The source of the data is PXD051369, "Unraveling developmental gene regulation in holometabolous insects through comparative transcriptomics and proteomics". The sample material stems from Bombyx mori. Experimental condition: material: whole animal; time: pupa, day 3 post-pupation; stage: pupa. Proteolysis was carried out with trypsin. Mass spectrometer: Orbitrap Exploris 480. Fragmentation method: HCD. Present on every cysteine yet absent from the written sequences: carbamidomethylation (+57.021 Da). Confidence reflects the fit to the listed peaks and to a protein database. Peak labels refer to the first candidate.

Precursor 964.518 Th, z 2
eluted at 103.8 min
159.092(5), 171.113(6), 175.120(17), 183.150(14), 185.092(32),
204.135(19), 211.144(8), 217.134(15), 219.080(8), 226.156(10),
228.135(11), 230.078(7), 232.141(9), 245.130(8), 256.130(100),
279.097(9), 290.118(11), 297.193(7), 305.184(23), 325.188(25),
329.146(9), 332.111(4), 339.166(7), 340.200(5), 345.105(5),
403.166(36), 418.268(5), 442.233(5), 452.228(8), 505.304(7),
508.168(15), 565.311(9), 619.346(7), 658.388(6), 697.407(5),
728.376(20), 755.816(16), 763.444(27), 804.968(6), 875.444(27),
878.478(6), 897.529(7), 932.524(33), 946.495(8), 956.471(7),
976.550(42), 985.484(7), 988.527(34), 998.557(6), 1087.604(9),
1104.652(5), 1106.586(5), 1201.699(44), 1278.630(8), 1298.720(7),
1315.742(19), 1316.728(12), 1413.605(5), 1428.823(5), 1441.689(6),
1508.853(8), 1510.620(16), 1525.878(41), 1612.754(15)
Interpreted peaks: 204.14 (y2 +GK), 305.18 (y3 +T), 418.27 (y4 +L), 505.30 (y5 +S), 619.35 (y6 +N), 976.55 (y9 +PFL), 1104.65 (y10 +K), 1201.70 (y11 +P), 1315.74 (y12 +N), 1428.82 (y13 +I), 1525.88 (y14 +P), 763.44 (y14++), 185.09 (b2 +(ac)-AA), 256.13 (b3 +A), 403.17 (b4 +M(ox)), 1298.72 (y12-NH3), 1508.85 (y14-NH3), 339.17 (b4-CH4SO), 228.14 (a3), 932.52 (p-CH4SO++), 183.15 (int PI-CO), 211.14 (int PI), 217.13 (int PF-CO), 219.08 (int AM(ox)), 226.16 (int PK), 245.13 (int PF), 290.12 (int AAM(ox)), 325.19 (int PIN), 340.20 (int NPK), 697.41 (int PKPFLN)
Best match: (ac)-AAAM(ox)PINPKPFLNSLTGK
P(correct): 99%
Theoretical neutral mass: 1927.0237 Da
Explained intensity: 63%
Bond coverage: 13 of 17
Taxon: Bombyx mori
Precursor neutral mass: 1927.021 Da